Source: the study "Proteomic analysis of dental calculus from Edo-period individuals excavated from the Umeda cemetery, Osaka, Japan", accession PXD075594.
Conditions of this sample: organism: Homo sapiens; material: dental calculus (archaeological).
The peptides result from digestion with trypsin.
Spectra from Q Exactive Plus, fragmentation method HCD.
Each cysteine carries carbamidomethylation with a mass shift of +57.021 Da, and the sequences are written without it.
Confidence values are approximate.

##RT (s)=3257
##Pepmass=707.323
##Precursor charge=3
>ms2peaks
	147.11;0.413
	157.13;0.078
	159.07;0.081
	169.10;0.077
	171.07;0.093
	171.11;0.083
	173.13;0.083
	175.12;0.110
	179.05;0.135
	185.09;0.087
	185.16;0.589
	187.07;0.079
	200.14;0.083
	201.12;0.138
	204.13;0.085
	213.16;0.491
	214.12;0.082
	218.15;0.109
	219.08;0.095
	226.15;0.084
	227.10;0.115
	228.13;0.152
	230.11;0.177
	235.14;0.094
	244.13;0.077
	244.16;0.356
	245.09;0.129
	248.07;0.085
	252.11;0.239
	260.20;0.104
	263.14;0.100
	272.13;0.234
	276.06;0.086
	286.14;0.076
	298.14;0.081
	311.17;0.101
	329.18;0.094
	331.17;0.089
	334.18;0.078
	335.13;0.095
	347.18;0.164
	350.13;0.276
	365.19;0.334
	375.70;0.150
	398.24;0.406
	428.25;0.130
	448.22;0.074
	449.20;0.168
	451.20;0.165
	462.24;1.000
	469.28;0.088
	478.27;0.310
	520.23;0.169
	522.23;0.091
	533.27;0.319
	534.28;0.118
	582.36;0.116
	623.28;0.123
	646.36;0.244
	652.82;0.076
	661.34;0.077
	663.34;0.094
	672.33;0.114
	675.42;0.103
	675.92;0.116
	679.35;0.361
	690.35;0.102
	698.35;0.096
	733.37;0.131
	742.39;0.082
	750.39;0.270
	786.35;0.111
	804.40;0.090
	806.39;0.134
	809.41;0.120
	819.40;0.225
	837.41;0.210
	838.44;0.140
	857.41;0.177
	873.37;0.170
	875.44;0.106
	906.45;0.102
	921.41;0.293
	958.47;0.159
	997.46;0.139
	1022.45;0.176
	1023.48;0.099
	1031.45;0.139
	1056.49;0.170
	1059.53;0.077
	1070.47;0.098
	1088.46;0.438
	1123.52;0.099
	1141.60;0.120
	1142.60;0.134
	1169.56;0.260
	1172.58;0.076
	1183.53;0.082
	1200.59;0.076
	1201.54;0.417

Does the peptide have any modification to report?
Yes. Modification(s): deamidation on N12 and oxidation on P16.

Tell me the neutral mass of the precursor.
Subtract 1.00728 from the m/z and multiply the result by 3: 2118.947 Da.

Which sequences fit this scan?
HNIISNASCTTN[Deamidated]CLAP[Oxidation]MAK, probability 0.85 / HNIISNASCTTN[Deamidated]CLAPM[Oxidation]AK, probability 0.15
These differ only in where the modification sits.

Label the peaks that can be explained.
y1: 147.11
y2-18: 200.14
y2-17: 201.12
y2: 218.15
b2: 252.11
b6-18^2+: 331.17
b3-18: 347.18
b3: 365.19
b7^2+: 375.70
internal-NIIS: 428.25
y4: 462.24
b4: 478.27
y5: 533.27
y6: 646.36
b6-18: 661.34
b6: 679.35
b7-17: 733.37
b7: 750.39
y7: 806.39
b8-18: 819.40
b8: 837.41
y8: 921.41
b9: 997.46
y9: 1022.45
y10: 1123.52

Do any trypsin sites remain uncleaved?
Count: 0.

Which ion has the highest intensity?
m/z 462.24 is assigned as y4, that is, the last 4 residues (PMAK), charge 1+.

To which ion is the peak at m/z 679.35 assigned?
Peak m/z 679.35 -> b6: the first 6 residues (HNIISN), charge 1+.

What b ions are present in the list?
b2, b3, b4, b6, b7, b8 and b9.